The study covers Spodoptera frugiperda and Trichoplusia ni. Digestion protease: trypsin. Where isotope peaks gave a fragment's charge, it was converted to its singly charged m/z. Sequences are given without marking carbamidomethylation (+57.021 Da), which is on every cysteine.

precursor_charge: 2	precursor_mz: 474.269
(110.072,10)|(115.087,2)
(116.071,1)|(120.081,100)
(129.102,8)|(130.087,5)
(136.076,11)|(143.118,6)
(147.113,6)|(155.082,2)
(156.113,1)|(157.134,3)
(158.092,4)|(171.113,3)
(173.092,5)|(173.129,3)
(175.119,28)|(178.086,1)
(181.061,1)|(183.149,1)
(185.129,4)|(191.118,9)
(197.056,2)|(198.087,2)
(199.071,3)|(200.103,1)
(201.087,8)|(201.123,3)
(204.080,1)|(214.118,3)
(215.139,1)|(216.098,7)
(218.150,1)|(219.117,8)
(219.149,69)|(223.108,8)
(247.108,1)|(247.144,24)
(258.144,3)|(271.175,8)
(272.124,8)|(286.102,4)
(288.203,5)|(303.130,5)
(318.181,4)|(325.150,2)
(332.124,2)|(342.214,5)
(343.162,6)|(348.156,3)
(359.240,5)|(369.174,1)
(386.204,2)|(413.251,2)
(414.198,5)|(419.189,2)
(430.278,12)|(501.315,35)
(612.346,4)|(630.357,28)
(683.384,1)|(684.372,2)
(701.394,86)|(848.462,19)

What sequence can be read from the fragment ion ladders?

A precursor at m/z 474.269 with charge 2+ means a neutral mass of 946.523 Da.

Here is the y series, read from the C-terminus and starting from water plus a proton (19.018):
y1 175.119: +156.101 = R
y2 288.203: +113.084 = L/I
y3 359.240: +71.037 = A
y4 430.278: +71.038 = A
y5 501.315: +71.037 = A
y6 630.357: +129.042 = E
y7 701.394: +71.037 = A
y8 848.462: +147.068 = F
Delta (MH+ - last y): 99.07 = V

b series, reading in from the N-terminus, initial value a proton (1.007):
b2 247.144: +246.137 = a gap (could be F + V, in either order)
b3 318.181: +71.037 = A

Matched peptide: VFAEAAAIR. Calculated mass: 946.524 Da. The mass differences alone cannot distinguish L from I.

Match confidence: 0.99
Labelled peaks:
120.081: imm(F)
157.134: int. AI-CO
158.092: y_1-NH3
173.092: int. AE-CO
175.119: y_1
185.129: int. AI
201.087: int. AE
214.118: int. AAA
219.149: a_2
247.144: b_2
271.175: y_2-NH3
272.124: int. AEA
288.203: y_2
318.181: b_3
342.214: y_3-NH3
343.162: int. AEAA
348.156: int. FAE
359.240: y_3
413.251: y_4-NH3
419.189: int. FAEA
430.278: y_4
501.315: y_5
612.346: y_6-H2O
630.357: y_6
683.384: y_7-H2O
684.372: y_7-NH3
701.394: y_7
848.462: y_8